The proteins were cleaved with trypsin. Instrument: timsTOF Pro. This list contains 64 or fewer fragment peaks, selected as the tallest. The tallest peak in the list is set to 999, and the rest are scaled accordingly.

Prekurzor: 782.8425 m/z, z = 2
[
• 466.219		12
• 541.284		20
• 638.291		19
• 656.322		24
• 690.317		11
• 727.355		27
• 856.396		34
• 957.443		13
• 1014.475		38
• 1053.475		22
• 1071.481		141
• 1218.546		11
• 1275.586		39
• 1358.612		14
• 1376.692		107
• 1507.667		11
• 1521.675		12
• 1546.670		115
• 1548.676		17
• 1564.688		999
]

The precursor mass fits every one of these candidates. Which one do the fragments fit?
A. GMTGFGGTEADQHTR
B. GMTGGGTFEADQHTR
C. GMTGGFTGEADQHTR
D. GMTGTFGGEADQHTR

Option A. Looking at matched b and y ions, we get 11 for A, 8 for B, 9 for C and 8 for D.

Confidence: 0.99
Ions assigned: 541.28 (y_4) | 656.32 (y_5) | 727.36 (y_6) | 856.40 (y_7) | 957.44 (y_8) | 1014.48 (y_9) | 1071.48 (y_10) | 1218.55 (y_11) | 1275.59 (y_12) | 638.29 (y_12++) | 1507.67 (y_14) | 1053.48 (y_10-H2O) | 1358.61 (y_13-H2O) | 1564.69 (precursor)